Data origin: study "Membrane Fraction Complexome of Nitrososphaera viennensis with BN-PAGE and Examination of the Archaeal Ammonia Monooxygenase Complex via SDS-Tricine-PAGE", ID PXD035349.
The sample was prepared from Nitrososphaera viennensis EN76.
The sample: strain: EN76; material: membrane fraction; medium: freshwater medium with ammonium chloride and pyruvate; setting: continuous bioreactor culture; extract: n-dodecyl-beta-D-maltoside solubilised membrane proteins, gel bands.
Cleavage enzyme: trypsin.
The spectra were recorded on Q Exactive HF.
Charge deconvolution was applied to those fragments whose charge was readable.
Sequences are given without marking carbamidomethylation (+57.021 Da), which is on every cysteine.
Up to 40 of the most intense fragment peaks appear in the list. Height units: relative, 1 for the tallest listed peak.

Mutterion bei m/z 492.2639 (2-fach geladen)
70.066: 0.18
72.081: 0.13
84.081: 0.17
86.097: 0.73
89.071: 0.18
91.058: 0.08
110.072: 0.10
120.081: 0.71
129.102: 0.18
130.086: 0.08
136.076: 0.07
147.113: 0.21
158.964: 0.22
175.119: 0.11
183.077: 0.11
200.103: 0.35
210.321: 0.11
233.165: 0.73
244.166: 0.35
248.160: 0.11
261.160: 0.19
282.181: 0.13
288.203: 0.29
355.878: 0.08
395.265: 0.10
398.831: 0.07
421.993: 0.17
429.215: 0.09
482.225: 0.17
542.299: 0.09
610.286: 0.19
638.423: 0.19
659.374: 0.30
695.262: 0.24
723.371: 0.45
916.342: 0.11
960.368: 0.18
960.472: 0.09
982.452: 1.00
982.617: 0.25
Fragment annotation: immonium K-NH3 at 84.08, immonium L/I at 86.10, immonium F at 120.08, y1-H2O at 129.10, y1-NH3 at 130.09, y1 at 147.11, a2 at 233.17, y2 at 248.16, b2 at 261.16, y4 at 482.23, y5 at 610.29, y6-CH4SO at 659.37, y6 at 723.37
Best candidate: FIIQSM[Oxidation]TK
Reliability: confident
Alternative assignments: none
Chemical formula: C44H74N10O13S | Bond coverage: 5 of 7 | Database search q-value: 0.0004 | Protein: Signal recognition particle 54 kDa protein (srp54, A0A060HKW9) | Order not shown by the fragments: F1-I2, S5-M6